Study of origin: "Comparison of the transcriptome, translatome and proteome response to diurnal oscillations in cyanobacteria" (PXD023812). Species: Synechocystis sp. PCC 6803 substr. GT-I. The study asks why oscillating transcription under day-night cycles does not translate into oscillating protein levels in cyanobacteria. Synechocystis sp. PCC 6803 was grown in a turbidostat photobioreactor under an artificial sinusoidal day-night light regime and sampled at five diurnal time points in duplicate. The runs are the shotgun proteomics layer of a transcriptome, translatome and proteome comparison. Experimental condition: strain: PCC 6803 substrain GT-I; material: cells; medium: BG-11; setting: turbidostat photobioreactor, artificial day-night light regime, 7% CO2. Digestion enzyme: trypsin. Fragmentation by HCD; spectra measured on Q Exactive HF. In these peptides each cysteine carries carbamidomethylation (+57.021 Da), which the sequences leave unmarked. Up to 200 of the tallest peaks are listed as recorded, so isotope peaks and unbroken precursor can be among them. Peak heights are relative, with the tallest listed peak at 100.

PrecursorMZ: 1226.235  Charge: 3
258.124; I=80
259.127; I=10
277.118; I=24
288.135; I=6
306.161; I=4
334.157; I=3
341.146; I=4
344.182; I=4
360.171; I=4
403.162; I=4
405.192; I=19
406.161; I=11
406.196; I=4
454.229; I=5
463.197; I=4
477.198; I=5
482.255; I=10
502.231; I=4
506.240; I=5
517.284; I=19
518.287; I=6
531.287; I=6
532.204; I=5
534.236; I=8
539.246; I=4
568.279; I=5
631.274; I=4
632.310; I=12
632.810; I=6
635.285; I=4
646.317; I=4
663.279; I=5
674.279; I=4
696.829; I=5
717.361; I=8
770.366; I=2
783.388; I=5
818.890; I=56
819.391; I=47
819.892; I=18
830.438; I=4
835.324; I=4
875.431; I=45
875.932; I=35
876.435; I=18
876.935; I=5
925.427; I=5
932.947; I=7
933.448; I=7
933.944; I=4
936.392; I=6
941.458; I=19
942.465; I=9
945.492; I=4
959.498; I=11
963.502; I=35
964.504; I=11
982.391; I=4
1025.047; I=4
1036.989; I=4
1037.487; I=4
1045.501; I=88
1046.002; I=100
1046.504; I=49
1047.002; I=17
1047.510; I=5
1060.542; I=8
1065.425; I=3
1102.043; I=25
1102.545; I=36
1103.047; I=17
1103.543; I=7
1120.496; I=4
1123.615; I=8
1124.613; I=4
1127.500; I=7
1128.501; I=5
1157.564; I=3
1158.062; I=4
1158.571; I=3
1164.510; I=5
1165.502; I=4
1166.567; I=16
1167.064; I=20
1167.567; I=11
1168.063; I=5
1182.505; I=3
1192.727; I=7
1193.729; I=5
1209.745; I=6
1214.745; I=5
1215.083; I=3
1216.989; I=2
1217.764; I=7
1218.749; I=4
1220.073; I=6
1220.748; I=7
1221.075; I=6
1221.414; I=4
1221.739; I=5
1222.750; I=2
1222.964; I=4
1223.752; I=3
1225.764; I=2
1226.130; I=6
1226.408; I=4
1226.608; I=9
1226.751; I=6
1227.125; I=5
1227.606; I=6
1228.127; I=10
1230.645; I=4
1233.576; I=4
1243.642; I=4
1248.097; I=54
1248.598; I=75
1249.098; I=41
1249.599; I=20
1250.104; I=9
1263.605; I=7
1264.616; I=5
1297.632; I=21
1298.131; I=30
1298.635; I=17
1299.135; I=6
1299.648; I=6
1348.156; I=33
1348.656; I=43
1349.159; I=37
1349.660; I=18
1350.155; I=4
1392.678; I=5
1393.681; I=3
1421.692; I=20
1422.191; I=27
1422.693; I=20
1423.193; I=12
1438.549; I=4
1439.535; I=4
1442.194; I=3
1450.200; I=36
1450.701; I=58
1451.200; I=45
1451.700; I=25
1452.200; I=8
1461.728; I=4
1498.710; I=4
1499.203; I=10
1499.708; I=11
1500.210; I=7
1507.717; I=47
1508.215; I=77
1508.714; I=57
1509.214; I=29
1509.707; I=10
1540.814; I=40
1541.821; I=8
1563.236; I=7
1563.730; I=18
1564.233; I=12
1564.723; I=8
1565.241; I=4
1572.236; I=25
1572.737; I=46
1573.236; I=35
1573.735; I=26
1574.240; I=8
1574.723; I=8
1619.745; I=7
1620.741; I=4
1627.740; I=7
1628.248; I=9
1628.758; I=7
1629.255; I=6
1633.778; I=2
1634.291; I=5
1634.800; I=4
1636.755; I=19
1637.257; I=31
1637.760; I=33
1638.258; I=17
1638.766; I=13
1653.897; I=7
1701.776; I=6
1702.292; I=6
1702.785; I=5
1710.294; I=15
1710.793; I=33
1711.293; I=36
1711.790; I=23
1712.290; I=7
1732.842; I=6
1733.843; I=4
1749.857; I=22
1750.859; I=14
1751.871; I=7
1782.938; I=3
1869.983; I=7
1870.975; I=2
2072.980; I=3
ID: AWFEEN(+0.98)GFTVYELPQDLPFEGAGDALFDREGR - secure, 99%
Modified residues: deamidation on N6 | Bond coverage: 22 of 31 | From protein: Bifunctional arginine dihydrolase/ornithine cyclodeaminase ArgZ (argZ, P74535) | Order not fixed by the main ion series: A1-W2, P14-Q15, G21-A22, G23-D24, A25-F27, R29-R32
What each peak is: 517.28 (y4); 632.31 (y5 +D); 963.50 (y8 +ALF); 482.26 (y8²⁺); 568.28 (y10²⁺ +GD); 1263.61 (y12 +GA); 696.83 (y13²⁺ +E); 770.37 (y14²⁺ +F); 818.89 (y15²⁺ +P); 1749.86 (y16 +L); 875.43 (y16²⁺); 932.95 (y17²⁺ +D); 1045.50 (y19²⁺ +PQ); 1102.04 (y20²⁺ +L); 1166.57 (y21²⁺ +E); 1248.10 (y22²⁺ +Y); 1297.63 (y23²⁺ +V); 1348.16 (y24²⁺ +T); 1421.69 (y25²⁺ +F); 1450.20 (y26²⁺ +G); 1507.72 (y27²⁺ +N(+0.98)); 1572.24 (y28²⁺ +E); 1710.29 (y30²⁺ +FE); 258.12 (b2 +AW); 405.19 (b3 +F); 534.24 (b4 +E); 663.28 (b5 +E); 835.32 (b7 +N(+0.98)G); 982.39 (b8 +F); 1182.51 (b10 +TV); 945.49 (y8-H2O); 1619.75 (y15-NH3); 1732.84 (y16-NH3); 2072.98 (y19-NH3); 1036.99 (y19-NH3²⁺); 1157.56 (y21-H2O²⁺); 1498.71 (y27-H2O²⁺); 1499.20 (y27-NH3²⁺); 1563.24 (y28-H2O²⁺); 1563.73 (y28-NH3²⁺); 1627.74 (y29-H2O²⁺); 1701.78 (y30-NH3²⁺); 1065.43 (b9-H2O); 1164.51 (b10-H2O); 506.24 (a4); 635.29 (a5); 277.12 (internal FE); 306.16 (internal WF-CO); 334.16 (internal WF); 341.15 (internal PQD); 406.16 (internal FEE); 406.20 (internal YEL); 454.23 (internal LPQD); 463.20 (internal WFE); 502.23 (internal PFEGA); 259.13 (b2+i); 518.29 (y4+i); 819.39 (y15²⁺+i); 819.89 (y15²⁺+2i); 875.93 (y16²⁺+i); 876.44 (y16²⁺+2i); 876.94 (y16²⁺+3i); 933.45 (y17²⁺+i); 933.94 (y17²⁺+2i); 964.50 (y8+i); 1037.49 (y19-NH3²⁺+i); 1046.00 (y19²⁺+i); 1046.50 (y19²⁺+2i); 1047.00 (y19²⁺+3i); 1102.55 (y20²⁺+i); 1103.05 (y20²⁺+2i); 1103.54 (y20²⁺+3i); 1158.06 (y21-H2O²⁺+i); 1158.57 (y21-H2O²⁺+2i); 1167.06 (y21²⁺+i); 1167.57 (y21²⁺+2i); 1168.06 (y21²⁺+3i); 1248.60 (y22²⁺+i); 1249.10 (y22²⁺+2i); 1249.60 (y22²⁺+3i); 1264.62 (y12+i); 1298.13 (y23²⁺+i); 1298.64 (y23²⁺+2i); 1299.14 (y23²⁺+3i); 1348.66 (y24²⁺+i); 1349.16 (y24²⁺+2i); 1349.66 (y24²⁺+3i); 1422.19 (y25²⁺+i); 1422.69 (y25²⁺+2i); 1423.19 (y25²⁺+3i); 1450.70 (y26²⁺+i); 1451.20 (y26²⁺+2i); 1451.70 (y26²⁺+3i); 1499.71 (y27-NH3²⁺+i); 1500.21 (y27-NH3²⁺+2i); 1508.22 (y27²⁺+i); 1508.71 (y27²⁺+2i); 1509.21 (y27²⁺+3i); 1564.23 (y28-NH3²⁺+i); 1564.72 (y28-NH3²⁺+2i); 1572.74 (y28²⁺+i); 1573.24 (y28²⁺+2i); 1573.74 (y28²⁺+3i); 1620.74 (y15-NH3+i); 1628.25 (y29-H2O²⁺+i); 1628.76 (y29-H2O²⁺+2i); 1629.26 (y29-H2O²⁺+3i); 1702.29 (y30-NH3²⁺+i); 1702.79 (y30-NH3²⁺+2i); 1710.79 (y30²⁺+i); 1711.29 (y30²⁺+2i); 1711.79 (y30²⁺+3i); 1733.84 (y16-NH3+i); 1750.86 (y16+i); 1751.87 (y16+2i)